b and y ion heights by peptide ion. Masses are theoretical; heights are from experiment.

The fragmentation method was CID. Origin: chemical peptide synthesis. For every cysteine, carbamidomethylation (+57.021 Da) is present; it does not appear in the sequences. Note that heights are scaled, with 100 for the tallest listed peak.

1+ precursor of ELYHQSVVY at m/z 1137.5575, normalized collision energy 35
<peaks>
- (543.26 6) = b4
- (595.31 1) = y5
- (671.31 19) = b5
- (732.37 8) = y6
- (758.35 11) = b6
- (857.42 49) = b7
- (895.43 4) = y7
- (956.48 100) = b8
</peaks>

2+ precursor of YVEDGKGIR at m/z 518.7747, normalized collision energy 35
<peaks>
- (175.12 4) = y1
- (263.14 27) = b2
- (265.67 3) = y5^2
- (288.20 1) = y2
- (323.19 3) = y6^2
- (345.22 15) = y3
- (346.67 2) = b6^2
- (387.71 35) = y7^2
- (392.18 6) = b3
- (431.72 2) = b8^2
- (437.24 29) = y8^2
- (473.32 5) = y4
- (507.21 9) = b4
- (530.34 28) = y5
- (564.23 1) = b5
- (645.37 30) = y6
- (692.33 4) = b6
- (774.41 100) = y7
- (862.43 4) = b8
- (873.48 3) = y8
</peaks>

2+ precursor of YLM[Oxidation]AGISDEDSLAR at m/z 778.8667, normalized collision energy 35
<peaks>
- (424.19 7) = b3
- (446.27 5) = y4
- (495.23 5) = b4
- (552.25 7) = b5
- (561.30 5) = y5
- (640.79 34) = y12^2
- (665.33 23) = b6
- (690.34 7) = y6
- (697.34 5) = y13^2
- (752.36 100) = b7
- (805.37 18) = y7
- (867.39 2) = b8
- (892.40 41) = y8
- (996.43 5) = b9
- (1005.48 9) = y9
- (1062.51 23) = y10
- (1133.54 20) = y11
- (1198.49 2) = b11
- (1280.58 5) = y12
</peaks>

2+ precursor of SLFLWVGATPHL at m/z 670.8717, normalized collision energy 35
<peaks>
- (269.16 51) = y2
- (348.19 8) = b3
- (366.21 47) = y3
- (440.74 4) = y8^2
- (461.28 18) = b4
- (467.26 93) = y4
- (538.30 35) = y5
- (570.81 19) = y10^2
- (595.32 81) = y6
- (605.32 43) = b11^2
- (627.36 14) = y11^2
- (647.36 21) = b5
- (694.39 61) = y7
- (746.42 28) = b6
- (803.45 32) = b7
- (874.48 100) = b8
- (880.47 31) = y8
- (975.53 29) = b9
- (993.55 10) = y9
- (1140.62 6) = y10
- (1209.64 12) = b11
</peaks>

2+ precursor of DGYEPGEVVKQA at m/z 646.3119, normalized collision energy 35
<peaks>
- (218.11 6) = y2
- (336.12 18) = b3
- (337.20 2) = y6^2
- (346.21 26) = y3
- (414.23 4) = y8^2
- (445.28 13) = y4
- (465.16 31) = b4
- (478.76 3) = y9^2
- (537.76 1) = b10^2
- (544.35 15) = y5
- (560.29 3) = y10^2
- (562.21 1) = b5
- (588.80 8) = y11^2
- (601.79 27) = b11^2
- (619.24 2) = b6
- (673.39 2) = y6
- (730.41 4) = y7
- (748.28 14) = b7
- (827.46 100) = y8
- (847.35 18) = b8
- (946.42 43) = b9
- (956.50 14) = y9
- (1074.51 17) = b10
</peaks>

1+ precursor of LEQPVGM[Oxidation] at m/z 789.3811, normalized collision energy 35
<peaks>
- (223.07 2) = y2
- (322.14 4) = y3
- (371.19 4) = b3
- (419.20 100) = y4
- (547.25 30) = y5
- (567.31 21) = b5
- (624.34 27) = b6
- (676.30 2) = y6
</peaks>